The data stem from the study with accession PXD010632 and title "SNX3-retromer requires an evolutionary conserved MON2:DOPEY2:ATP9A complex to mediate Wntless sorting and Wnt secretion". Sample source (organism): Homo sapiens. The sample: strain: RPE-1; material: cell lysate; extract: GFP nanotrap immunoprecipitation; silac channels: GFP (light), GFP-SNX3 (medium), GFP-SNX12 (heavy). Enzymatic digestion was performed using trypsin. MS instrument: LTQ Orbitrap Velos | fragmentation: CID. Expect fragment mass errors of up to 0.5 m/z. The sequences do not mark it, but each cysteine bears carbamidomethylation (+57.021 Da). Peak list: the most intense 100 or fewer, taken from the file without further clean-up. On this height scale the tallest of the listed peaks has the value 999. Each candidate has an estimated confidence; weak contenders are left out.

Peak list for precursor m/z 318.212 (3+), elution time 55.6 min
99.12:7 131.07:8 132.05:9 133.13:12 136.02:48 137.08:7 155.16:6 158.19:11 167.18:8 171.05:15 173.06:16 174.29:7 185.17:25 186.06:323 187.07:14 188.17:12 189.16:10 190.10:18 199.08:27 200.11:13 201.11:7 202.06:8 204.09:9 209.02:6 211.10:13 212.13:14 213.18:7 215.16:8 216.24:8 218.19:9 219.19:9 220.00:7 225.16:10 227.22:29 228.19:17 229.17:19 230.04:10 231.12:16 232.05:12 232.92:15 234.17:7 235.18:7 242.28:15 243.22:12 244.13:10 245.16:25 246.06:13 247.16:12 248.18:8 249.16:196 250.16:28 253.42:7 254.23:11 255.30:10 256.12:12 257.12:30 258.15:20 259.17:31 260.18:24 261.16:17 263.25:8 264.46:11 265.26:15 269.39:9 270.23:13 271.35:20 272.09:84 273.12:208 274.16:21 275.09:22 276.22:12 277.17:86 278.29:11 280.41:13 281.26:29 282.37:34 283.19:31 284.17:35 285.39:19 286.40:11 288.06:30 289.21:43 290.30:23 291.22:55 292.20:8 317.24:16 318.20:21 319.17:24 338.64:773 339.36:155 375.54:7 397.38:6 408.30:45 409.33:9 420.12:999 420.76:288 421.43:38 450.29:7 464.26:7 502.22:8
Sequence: IYVLLR[Label:13C(6)15N(4)]R[Label:13C(6)15N(4)] - almost certain, 98%
Calculated mass: 951.6133 Da; Cleavages seen: 4 of 6; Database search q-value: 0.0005; Observed mass: 951.614 Da
Peak assignments: 185.17 is y1 | 289.21 is y4(2+) | 338.64 is y5(2+) | 420.12 is y6(2+) | 277.17 is b2 | 259.17 is b2-18 | 249.16 is a2 | 136.02 is imm. Y